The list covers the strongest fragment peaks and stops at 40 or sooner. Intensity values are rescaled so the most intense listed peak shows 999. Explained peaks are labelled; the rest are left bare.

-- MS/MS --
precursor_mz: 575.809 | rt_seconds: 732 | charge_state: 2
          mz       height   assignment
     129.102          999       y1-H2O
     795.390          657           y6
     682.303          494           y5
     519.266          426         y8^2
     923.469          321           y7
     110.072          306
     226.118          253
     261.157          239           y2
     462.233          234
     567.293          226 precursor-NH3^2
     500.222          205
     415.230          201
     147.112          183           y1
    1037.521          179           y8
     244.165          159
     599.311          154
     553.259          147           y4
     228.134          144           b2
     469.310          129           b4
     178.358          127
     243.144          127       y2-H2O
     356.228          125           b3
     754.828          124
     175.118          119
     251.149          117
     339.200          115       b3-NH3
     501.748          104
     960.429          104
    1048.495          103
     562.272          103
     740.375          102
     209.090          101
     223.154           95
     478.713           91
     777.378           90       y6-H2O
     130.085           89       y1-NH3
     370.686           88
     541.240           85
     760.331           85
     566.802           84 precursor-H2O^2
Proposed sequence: INKIEYENK
Certainty: 0.99
Alternative assignments: none
PTMs: none | Molecular formula: C51H83N13O17 | Monoisotopic mass: 1149.6030 Da | Explained intensity: 61% | Protein: Sperm axonemal maintenance protein CFAP97D1 (CFAP97D1, B2RV13) | Protein positions: 71-79 | Precursor neutral mass: 1149.603 Da

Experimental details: Organism: Homo sapiens. Recorded for this sample: material: sperm; extract: acid-extracted protamines, gel bands of protamine 1 and 2. Cleaved with trypsin. Measurements were performed with Orbitrap Fusion Lumos as the instrument.